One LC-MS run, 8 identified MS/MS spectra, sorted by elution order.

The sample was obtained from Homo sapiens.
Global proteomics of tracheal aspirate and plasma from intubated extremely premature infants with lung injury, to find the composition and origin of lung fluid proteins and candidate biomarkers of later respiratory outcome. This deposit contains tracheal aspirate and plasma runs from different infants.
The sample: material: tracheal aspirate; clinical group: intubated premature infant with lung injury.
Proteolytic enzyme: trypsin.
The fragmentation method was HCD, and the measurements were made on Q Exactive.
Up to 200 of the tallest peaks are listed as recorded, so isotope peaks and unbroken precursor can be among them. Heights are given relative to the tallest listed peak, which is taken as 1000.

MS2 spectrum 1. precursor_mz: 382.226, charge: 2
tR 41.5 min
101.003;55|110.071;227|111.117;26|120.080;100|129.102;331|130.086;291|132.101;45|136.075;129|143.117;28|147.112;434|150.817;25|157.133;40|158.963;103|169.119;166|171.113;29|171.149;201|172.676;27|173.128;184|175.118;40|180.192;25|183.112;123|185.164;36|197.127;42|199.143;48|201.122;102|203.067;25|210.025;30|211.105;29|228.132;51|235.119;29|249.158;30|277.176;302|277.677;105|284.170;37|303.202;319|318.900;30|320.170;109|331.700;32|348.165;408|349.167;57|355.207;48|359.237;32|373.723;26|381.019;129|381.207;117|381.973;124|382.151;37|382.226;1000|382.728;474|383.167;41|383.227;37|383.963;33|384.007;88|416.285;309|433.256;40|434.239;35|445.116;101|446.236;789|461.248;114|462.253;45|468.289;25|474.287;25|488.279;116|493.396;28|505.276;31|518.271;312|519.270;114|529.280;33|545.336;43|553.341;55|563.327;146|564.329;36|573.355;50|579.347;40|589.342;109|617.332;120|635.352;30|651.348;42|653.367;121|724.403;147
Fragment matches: [(147.112, "y1 +K"), (303.202, "y3 +GV"), (416.285, "y4 +L"), (553.341, "y5 +H"), (277.176, "y5²⁺"), (211.105, "b2 +[-17.0265]-QV"), (348.165, "b3 +H"), (461.248, "b4 +L"), (518.271, "b5 +G"), (617.332, "b6 +V"), (129.102, "y1-H2O"), (130.086, "y1-NH3"), (183.112, "a2"), (320.170, "a3"), (433.256, "a4"), (589.342, "a6"), (382.226, "precursor²⁺"), (143.117, "int. LG-CO"), (171.113, "int. LG"), (110.071, "imm H"), (277.677, "y5²⁺ 13C"), (349.167, "b3 13C"), (382.728, "precursor²⁺ 13C"), (383.227, "precursor²⁺ 13C2"), (462.253, "b4 13C"), (519.270, "b5 13C")]
Peptide call: [-17.0265]-QVHLGVK [confident]

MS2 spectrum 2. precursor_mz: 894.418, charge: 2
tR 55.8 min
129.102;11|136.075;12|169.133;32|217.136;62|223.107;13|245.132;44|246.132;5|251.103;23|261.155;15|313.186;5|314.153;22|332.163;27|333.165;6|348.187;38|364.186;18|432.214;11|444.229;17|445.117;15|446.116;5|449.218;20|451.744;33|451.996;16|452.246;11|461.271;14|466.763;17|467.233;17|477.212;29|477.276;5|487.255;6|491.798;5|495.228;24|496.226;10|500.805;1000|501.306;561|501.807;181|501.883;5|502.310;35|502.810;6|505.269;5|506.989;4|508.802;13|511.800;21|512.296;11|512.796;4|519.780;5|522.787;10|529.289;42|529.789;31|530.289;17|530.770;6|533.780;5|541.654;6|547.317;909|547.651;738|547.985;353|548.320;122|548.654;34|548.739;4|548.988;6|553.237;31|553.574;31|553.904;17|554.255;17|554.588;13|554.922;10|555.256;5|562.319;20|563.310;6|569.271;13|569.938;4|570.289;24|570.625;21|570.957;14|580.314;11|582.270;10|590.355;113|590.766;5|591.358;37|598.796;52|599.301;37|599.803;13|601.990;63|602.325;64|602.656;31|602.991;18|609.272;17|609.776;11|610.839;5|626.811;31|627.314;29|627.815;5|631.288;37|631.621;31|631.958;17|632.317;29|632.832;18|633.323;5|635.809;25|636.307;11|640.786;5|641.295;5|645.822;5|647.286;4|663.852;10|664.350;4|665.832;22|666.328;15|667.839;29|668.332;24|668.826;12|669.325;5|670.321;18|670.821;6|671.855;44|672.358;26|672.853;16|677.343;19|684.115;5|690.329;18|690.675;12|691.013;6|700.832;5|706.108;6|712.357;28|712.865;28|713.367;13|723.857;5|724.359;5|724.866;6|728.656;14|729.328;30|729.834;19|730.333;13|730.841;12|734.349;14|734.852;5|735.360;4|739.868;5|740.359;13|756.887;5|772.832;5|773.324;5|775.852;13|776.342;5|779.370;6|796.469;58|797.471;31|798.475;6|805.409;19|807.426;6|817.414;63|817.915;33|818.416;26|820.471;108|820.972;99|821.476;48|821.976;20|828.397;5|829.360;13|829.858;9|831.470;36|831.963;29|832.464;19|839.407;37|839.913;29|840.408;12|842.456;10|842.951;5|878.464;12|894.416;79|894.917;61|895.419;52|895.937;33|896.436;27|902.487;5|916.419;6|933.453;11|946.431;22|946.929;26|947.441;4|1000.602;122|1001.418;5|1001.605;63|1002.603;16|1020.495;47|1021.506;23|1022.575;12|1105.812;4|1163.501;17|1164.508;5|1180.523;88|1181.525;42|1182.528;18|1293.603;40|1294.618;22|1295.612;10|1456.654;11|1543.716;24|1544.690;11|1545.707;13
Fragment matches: [(261.155, "y2 +NK"), (348.187, "y3 +S"), (461.271, "y4 +L"), (562.319, "y5 +T"), (677.343, "y6 +D"), (805.409, "y7 +Q"), (933.453, "y8 +Q"), (467.233, "y8²⁺"), (1020.495, "y9 +S"), (1180.523, "y10 +C[+57.0215]"), (590.766, "y10²⁺"), (1293.603, "y11 +I"), (1456.654, "y12 +Y"), (1543.716, "y13 +S"), (245.132, "b2 +IM"), (332.163, "b3 +S"), (495.228, "b4 +Y"), (129.102, "y1-H2O"), (916.419, "y8-NH3"), (1163.501, "y10-NH3"), (829.360, "y14-NH3²⁺"), (314.153, "b3-H2O"), (477.212, "b4-H2O"), (217.136, "a2"), (894.416, "precursor²⁺"), (136.075, "imm Y"), (333.165, "b3 13C"), (829.858, "y14-NH3²⁺ 13C"), (894.917, "precursor²⁺ 13C"), (895.419, "precursor²⁺ 13C2"), (1021.506, "y9 13C"), (1164.508, "y10-NH3 13C"), (1181.525, "y10 13C"), (1182.528, "y10 13C2"), (1294.618, "y11 13C"), (1295.612, "y11 13C2")]
Peptide call: IMSYIC[+57.0215]SQQDTLSNK [probable]

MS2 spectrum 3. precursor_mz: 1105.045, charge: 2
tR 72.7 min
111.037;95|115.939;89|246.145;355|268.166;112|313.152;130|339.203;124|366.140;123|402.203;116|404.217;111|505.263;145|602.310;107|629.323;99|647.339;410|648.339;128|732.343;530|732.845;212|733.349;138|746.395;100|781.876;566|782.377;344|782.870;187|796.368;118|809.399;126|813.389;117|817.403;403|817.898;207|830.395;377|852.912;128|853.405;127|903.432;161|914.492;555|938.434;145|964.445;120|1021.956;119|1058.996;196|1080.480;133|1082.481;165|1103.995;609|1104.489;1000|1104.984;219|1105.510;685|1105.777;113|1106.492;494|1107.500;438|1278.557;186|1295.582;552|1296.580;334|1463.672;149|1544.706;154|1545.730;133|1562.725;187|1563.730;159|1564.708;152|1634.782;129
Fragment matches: [(246.145, "y2 +NL"), (404.217, "y4 +SA"), (505.263, "y5 +T"), (647.339, "y7 +AA"), (746.395, "y8 +V"), (914.492, "y10 +PA"), (830.395, "b10"), (1080.480, "b12 +SY"), (1295.582, "b14 +TN"), (1463.672, "b16 +PA"), (1562.725, "b17 +V"), (629.323, "y7-H2O"), (813.389, "b10-NH3"), (1278.557, "b14-NH3"), (1544.706, "b17-H2O"), (1545.730, "b17-NH3"), (268.166, "int. PAV"), (313.152, "int. TNP"), (339.203, "int. PAVA"), (648.339, "y7 13C"), (1296.580, "b14 13C"), (1563.730, "b17 13C")]
Peptide call: VSAGNGGSSLSYTNPAVAATSANL [probable]

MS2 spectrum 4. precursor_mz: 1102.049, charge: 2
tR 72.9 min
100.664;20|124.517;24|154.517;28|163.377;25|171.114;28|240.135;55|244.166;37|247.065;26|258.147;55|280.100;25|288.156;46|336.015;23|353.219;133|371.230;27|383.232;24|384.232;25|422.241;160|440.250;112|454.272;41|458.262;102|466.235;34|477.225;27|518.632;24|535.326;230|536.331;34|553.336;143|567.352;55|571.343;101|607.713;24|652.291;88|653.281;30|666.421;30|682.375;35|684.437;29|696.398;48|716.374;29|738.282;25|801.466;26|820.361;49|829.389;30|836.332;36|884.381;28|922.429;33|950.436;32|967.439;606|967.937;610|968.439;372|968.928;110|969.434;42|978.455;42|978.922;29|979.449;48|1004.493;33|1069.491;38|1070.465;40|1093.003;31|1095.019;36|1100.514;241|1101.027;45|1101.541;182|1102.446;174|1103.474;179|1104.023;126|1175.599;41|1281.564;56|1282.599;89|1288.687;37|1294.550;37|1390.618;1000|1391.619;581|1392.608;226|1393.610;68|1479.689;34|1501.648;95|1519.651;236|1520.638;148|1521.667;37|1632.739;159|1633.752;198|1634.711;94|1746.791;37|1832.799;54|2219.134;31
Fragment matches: [(466.235, "y4"), (652.291, "y6 +GE"), (978.455, "y10"), (1390.618, "y14"), (1519.651, "y15 +E"), (1632.739, "y16 +I"), (171.114, "b2 +AV"), (258.147, "b3 +S"), (371.230, "b4 +I"), (458.262, "b5 +S"), (571.343, "b6 +I"), (684.437, "b7 +I"), (1501.648, "y15-H2O"), (240.135, "b3-H2O"), (353.219, "b4-H2O"), (440.250, "b5-H2O"), (553.336, "b6-H2O"), (666.421, "b7-H2O"), (288.156, "int. SIS"), (979.449, "y10 13C"), (1391.619, "y14 13C"), (1633.752, "y16 13C")]
Peptide call: AVSISIIEPGEEGPTAGEGFDK [probable]

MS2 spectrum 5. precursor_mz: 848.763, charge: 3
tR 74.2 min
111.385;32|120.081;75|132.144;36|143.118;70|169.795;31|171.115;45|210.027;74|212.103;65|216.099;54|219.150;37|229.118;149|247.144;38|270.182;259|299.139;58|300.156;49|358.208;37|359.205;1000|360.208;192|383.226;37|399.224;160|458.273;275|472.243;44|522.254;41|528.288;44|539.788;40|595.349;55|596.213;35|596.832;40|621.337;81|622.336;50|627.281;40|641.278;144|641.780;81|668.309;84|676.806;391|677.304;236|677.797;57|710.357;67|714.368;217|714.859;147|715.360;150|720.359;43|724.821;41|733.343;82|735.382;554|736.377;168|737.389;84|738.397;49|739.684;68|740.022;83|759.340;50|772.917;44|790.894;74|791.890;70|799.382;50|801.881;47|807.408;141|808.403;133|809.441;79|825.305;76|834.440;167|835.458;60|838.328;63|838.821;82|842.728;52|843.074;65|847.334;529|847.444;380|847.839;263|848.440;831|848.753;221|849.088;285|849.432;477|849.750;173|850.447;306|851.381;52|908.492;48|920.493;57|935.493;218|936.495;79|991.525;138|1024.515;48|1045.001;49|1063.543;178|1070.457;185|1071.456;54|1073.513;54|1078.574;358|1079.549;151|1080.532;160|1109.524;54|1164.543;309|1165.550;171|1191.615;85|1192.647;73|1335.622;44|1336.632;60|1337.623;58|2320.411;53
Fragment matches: [(359.205, "y3 +PSR"), (458.273, "y4 +V"), (621.337, "y5 +Y"), (735.382, "y6 +N"), (834.440, "y7 +V"), (935.493, "y8 +T"), (1063.543, "y9 +Q"), (1336.632, "y12 +DGT"), (1073.513, "y20²⁺"), (171.115, "b2 +GL"), (270.182, "b3 +V"), (399.224, "b4 +E"), (595.349, "b6 +PV"), (809.441, "b8 +DV"), (908.492, "b9 +V"), (143.118, "a2"), (843.074, "precursor-NH3³⁺"), (848.753, "precursor³⁺"), (360.208, "y3 13C"), (622.336, "y5 13C"), (849.088, "precursor³⁺ 13C"), (936.495, "y8 13C"), (1337.623, "y12 13C")]
Peptide call: GLVEPVDVVDNADGTQTVNYVPSR [confident]

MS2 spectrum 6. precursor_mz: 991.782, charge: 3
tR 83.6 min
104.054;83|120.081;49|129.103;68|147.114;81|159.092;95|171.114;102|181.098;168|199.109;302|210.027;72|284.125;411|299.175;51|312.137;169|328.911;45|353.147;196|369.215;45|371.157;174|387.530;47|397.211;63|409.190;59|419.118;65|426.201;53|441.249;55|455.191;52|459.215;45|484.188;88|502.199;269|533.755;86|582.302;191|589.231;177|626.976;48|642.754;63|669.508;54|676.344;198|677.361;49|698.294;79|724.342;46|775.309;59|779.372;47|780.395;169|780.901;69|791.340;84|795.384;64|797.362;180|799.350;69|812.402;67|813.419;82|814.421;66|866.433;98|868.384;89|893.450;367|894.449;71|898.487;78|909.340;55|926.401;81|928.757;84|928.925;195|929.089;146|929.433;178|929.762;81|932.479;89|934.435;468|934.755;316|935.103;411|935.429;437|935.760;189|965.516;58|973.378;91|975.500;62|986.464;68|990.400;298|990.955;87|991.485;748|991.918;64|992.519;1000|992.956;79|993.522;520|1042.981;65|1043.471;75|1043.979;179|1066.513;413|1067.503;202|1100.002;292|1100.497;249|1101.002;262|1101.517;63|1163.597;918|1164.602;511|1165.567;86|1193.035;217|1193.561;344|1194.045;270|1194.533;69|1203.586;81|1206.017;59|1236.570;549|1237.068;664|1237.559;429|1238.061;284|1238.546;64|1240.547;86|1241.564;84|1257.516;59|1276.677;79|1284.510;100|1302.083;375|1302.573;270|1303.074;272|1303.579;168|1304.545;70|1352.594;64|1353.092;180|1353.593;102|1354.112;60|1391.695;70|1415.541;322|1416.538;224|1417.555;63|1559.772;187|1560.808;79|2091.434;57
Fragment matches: [(147.114, "y1 +K"), (676.344, "y5"), (975.500, "y7 +WI"), (1203.586, "y9 +NN"), (928.925, "y14²⁺"), (1042.981, "y16²⁺ +DI"), (1100.002, "y17²⁺ +N"), (1193.035, "y18²⁺ +W"), (1236.570, "y19²⁺ +S"), (1302.083, "y20²⁺ +M"), (1352.594, "y21²⁺ +T"), (371.157, "b4"), (502.199, "b5 +M"), (589.231, "b6 +S"), (775.309, "b7 +W"), (129.103, "y1-H2O"), (353.147, "b4-H2O"), (484.188, "b5-H2O"), (1284.510, "b21-H2O²⁺"), (104.054, "imm M"), (159.092, "imm W"), (929.433, "y14²⁺ 13C"), (1100.497, "y17²⁺ 13C"), (1101.002, "y17²⁺ 13C2"), (1237.068, "y19²⁺ 13C"), (1237.559, "y19²⁺ 13C2"), (1238.061, "y19²⁺ 13C3"), (1353.092, "y21²⁺ 13C"), (1353.593, "y21²⁺ 13C2")]
Peptide call: GDPTMSWNDINC[+57.0215]EHLNNWIC[+57.0215]QIQK [probable]

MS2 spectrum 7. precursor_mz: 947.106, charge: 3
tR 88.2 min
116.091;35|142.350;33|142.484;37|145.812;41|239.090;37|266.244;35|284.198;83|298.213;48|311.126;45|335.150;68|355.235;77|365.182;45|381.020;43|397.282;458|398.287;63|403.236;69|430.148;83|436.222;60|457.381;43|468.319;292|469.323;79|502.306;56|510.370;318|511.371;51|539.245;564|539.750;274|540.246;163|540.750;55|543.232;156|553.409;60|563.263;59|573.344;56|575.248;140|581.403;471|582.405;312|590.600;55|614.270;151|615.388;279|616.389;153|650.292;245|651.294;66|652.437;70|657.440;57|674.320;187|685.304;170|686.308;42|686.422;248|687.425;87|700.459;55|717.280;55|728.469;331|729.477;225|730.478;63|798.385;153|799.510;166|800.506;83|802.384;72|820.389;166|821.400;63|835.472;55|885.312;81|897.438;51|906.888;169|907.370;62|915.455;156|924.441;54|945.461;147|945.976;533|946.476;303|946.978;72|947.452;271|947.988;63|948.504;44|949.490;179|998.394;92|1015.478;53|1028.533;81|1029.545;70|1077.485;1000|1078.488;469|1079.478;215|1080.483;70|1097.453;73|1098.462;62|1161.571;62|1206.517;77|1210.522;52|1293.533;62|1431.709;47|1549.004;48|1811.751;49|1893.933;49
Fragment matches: [(335.150, "y2 +C[+57.0215]R"), (563.263, "y4 +DL"), (650.292, "y5 +S"), (820.389, "y7 +GL"), (1077.485, "y9 +PC[+57.0215]"), (539.245, "y9²⁺"), (1206.517, "y10 +E"), (1293.533, "y11 +S"), (1811.751, "y17"), (575.248, "b5"), (674.320, "b6 +V"), (802.384, "b7 +Q"), (915.455, "b8 +L"), (1028.533, "b9 +L"), (897.438, "b8-H2O"), (284.198, "int. LLG"), (355.235, "int. QLL"), (539.750, "y9²⁺ 13C"), (651.294, "y5 13C"), (821.400, "y7 13C"), (1029.545, "b9 13C"), (1078.488, "y9 13C")]
Peptide call: SDVC[+57.0215]LVQLLGTGTDSSEPC[+57.0215]GLSDLC[+57.0215]R [probable]

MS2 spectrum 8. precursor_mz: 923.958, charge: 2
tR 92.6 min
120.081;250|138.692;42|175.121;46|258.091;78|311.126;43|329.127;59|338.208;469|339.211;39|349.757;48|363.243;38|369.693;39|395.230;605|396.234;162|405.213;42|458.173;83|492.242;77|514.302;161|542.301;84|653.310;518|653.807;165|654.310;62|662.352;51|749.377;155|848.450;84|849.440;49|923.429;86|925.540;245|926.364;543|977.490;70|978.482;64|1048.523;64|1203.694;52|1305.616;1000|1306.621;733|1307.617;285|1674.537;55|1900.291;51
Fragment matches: [(175.121, "y1 +R"), (405.213, "y3 +TE"), (492.242, "y4 +S"), (662.352, "y6 +GL"), (749.377, "y7 +S"), (848.450, "y8 +V"), (977.490, "y9 +E"), (1048.523, "y10 +A"), (1305.616, "y12 +PC[+57.0215]"), (653.310, "y12²⁺"), (338.208, "b3 +[-17.0265]-QLL"), (395.230, "b4 +G"), (542.301, "b5 +F"), (514.302, "a5"), (258.091, "int. PC[+57.0215]"), (329.127, "int. PC[+57.0215]A"), (458.173, "int. PC[+57.0215]AE"), (120.081, "imm F"), (339.211, "b3 13C"), (396.234, "b4 13C"), (653.807, "y12²⁺ 13C"), (654.310, "y12²⁺ 13C2"), (1306.621, "y12 13C"), (1307.617, "y12 13C2")]
Peptide call: [-17.0265]-QLLGFPC[+57.0215]AEVSGLSTER [confident]